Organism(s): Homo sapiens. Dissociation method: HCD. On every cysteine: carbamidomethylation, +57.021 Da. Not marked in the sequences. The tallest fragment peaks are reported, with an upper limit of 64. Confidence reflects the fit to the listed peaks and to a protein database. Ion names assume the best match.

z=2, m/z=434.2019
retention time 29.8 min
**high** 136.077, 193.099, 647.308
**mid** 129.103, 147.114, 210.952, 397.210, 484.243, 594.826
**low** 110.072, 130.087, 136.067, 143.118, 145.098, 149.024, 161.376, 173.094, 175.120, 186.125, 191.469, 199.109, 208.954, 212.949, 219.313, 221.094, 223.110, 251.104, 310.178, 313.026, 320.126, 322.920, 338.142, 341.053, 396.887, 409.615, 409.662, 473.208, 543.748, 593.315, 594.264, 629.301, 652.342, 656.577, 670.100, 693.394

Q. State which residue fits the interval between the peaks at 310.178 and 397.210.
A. That is a gap of 87.032, so it matches serine (S) (residue mass 87.032).

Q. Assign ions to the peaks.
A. 129.103 y1-H2O | 130.087 y1-NH3 | 136.077 immonium Y | 147.114 y1 | 193.099 a2 | 221.094 b2 | 223.110 internal YS-CO | 251.104 internal YS | 310.178 y2 | 397.210 y3 | 484.243 y4 | 629.301 y5-H2O | 647.308 y5

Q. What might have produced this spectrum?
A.
* GYYSSYK	secure, 99%

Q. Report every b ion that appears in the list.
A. b2.

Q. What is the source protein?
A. Alpha-1,3-mannosyl-glycoprotein 4-beta-N-acetylglucosaminyltransferase C (MGAT4C, Q9UBM8), residues 313 to 319.